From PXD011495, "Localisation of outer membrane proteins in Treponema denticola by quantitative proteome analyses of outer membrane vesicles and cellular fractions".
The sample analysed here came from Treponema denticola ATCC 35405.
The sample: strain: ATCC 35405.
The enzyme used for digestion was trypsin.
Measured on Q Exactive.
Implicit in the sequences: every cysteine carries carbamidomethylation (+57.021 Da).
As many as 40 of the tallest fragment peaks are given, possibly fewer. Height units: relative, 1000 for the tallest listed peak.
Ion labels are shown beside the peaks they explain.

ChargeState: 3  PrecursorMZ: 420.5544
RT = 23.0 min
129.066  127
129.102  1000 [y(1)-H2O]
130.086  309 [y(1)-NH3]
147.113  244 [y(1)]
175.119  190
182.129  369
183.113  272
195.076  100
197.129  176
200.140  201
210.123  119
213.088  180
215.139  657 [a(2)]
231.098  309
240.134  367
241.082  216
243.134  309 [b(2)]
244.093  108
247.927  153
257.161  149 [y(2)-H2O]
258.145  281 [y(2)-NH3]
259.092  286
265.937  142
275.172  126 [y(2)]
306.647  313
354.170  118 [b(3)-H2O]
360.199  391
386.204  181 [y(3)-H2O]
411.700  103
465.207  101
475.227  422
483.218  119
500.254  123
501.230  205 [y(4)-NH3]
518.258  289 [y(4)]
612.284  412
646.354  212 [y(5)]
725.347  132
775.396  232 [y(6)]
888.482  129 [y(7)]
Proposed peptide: IEELEKNEQK (0.99)
PTMs: none | Theoretical neutral mass: 1258.6405 Da | Error: +0.7 ppm | Intensity explained: 45% | Cleavages seen: 7 of 9 | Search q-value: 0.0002 | Protein: Pyruvate, phosphate dikinase (TDE_0844, Q73PF5) | Protein's organism: Treponema denticola | Observed mass: 1258.641 Da | Residues the ladder does not order: I1-E2, N7-E8